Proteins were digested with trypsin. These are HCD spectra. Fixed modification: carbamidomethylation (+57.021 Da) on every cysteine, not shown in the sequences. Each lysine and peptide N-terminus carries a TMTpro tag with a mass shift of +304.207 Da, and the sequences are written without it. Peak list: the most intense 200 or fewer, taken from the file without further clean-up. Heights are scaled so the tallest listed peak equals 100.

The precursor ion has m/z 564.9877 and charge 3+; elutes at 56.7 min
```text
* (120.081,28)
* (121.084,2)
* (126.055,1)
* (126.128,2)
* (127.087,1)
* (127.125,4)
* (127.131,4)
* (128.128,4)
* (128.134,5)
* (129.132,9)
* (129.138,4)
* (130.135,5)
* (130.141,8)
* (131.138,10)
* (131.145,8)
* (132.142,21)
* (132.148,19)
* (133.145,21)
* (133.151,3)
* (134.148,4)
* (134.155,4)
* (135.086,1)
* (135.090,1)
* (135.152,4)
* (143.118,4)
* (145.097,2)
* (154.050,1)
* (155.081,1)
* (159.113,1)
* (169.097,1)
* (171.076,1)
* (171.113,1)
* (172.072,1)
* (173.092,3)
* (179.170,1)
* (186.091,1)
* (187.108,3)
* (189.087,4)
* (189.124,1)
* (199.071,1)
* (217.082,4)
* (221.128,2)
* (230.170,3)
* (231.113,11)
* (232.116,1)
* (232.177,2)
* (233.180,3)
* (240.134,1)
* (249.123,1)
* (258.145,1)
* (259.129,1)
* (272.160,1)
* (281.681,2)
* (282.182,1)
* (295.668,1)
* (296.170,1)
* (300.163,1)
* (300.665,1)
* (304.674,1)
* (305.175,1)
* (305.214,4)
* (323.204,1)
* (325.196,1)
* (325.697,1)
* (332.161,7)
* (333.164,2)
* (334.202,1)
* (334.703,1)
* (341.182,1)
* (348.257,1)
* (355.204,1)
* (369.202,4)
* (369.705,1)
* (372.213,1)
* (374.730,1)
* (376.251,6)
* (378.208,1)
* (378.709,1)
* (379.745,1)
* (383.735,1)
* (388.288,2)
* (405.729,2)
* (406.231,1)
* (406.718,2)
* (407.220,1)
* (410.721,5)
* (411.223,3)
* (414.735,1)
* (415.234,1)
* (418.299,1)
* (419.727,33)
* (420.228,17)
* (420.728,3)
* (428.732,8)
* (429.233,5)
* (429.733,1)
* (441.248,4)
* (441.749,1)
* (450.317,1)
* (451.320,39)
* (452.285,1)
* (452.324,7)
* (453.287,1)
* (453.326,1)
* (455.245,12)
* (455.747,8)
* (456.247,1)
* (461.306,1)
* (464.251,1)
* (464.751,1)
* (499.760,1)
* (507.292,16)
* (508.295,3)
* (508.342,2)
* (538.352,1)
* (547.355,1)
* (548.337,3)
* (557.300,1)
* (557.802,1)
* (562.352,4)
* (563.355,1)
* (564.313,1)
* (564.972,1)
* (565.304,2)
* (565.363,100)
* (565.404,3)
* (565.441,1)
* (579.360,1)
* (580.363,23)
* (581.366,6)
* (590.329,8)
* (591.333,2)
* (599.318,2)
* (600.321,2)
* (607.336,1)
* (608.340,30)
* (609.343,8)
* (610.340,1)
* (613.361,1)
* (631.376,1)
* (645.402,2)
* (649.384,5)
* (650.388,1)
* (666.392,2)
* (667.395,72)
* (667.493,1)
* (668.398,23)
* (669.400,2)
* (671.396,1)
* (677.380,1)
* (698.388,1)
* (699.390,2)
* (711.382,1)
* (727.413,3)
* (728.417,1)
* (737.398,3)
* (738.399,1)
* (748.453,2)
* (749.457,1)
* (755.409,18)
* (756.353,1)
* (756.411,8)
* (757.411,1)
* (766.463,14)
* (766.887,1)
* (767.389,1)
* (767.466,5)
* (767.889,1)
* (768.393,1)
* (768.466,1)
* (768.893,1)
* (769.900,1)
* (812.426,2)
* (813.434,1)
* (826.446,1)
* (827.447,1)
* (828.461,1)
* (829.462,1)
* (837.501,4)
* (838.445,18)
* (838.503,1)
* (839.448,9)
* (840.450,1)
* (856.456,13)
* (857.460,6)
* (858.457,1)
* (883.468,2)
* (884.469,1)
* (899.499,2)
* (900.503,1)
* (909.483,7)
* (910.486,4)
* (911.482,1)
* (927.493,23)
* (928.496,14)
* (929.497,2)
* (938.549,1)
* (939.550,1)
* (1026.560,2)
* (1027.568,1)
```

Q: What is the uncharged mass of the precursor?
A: 1691.941 Da, obtained as 3 × (m/z − 1.00728).

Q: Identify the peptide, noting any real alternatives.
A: AMTFTAVSEK 0.99

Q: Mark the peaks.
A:
* 120.081 = immonium F
* 121.084 = immonium F 13C
* 126.128 = reporter ion
* 127.125 = reporter ion
* 127.131 = reporter ion
* 128.128 = reporter ion
* 128.134 = reporter ion
* 129.132 = reporter ion
* 129.138 = reporter ion
* 130.135 = reporter ion
* 130.141 = reporter ion
* 131.138 = reporter ion
* 131.145 = reporter ion
* 132.142 = reporter ion
* 132.148 = reporter ion
* 133.145 = reporter ion
* 133.151 = reporter ion
* 134.148 = reporter ion
* 134.155 = reporter ion
* 135.152 = reporter ion
* 143.118 = int. AV-CO
* 145.097 = int. TA-CO
* 155.081 = int. TA-H2O
* 159.113 = int. VS-CO
* 169.097 = int. VS-H2O
* 171.113 = int. AV
* 173.092 = int. TA
* 187.108 = int. VS
* 189.087 = int. SE-CO
* 199.071 = int. SE-H2O
* 217.082 = int. SE
* 221.128 = int. TF-CO
* 231.113 = int. TF-H2O
* 232.116 = int. TF-H2O 13C
* 240.134 = int. AVS-H2O
* 249.123 = int. TF
* 258.145 = int. AVS
* 272.160 = int. TAV
* 281.681 = y2-H2O++
* 282.182 = y2-H2O++ 13C
* 305.214 = intact tag
* 325.196 = y3-H2O++
* 325.697 = y3-H2O++ 13C
* 334.202 = y3++
* 334.703 = y3++ 13C
* 348.257 = a1
* 374.730 = y4-H2O++
* 376.251 = b1
* 383.735 = y4++
* 451.320 = y1
* 452.324 = y1 13C
* 453.326 = y1 13C2
* 507.292 = b2
* 508.295 = b2 13C
* 562.352 = y2-H2O
* 563.355 = y2-H2O 13C
* 580.363 = y2
* 581.366 = y2 13C
* 590.329 = b3-H2O
* 591.333 = b3-H2O 13C
* 608.340 = b3
* 609.343 = b3 13C
* 649.384 = y3-H2O
* 650.388 = y3-H2O 13C
* 667.395 = y3
* 668.398 = y3 13C
* 669.400 = y3 13C2
* 727.413 = a4
* 728.417 = a4 13C
* 737.398 = b4-H2O
* 738.399 = b4-H2O 13C
* 748.453 = y4-H2O
* 749.457 = y4-H2O 13C
* 755.409 = b4
* 756.411 = b4 13C
* 757.411 = b4 13C2
* 766.463 = y4
* 767.466 = y4 13C
* 768.466 = y4 13C2
* 828.461 = a5
* 829.462 = a5 13C
* 837.501 = y5
* 838.445 = b5-H2O
* 838.503 = y5 13C
* 839.448 = b5-H2O 13C
* 840.450 = b5-H2O 13C2
* 856.456 = b5
* 857.460 = b5 13C
* 858.457 = b5 13C2
* 899.499 = a6
* 900.503 = a6 13C
* 909.483 = b6-H2O
* 910.486 = b6-H2O 13C
* 911.482 = b6-H2O 13C2
* 927.493 = b6
* 928.496 = b6 13C
* 929.497 = b6 13C2
* 938.549 = y6
* 939.550 = y6 13C
* 1026.560 = b7
* 1027.568 = b7 13C

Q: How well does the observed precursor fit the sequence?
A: 0.0 ppm, based on a calculated m/z of 564.9877.

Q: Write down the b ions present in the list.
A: b1, b2, b3, b4, b5, b6 and b7.

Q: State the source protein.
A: Bleomycin hydrolase (Blmh, Q8R016), residues 373 to 382.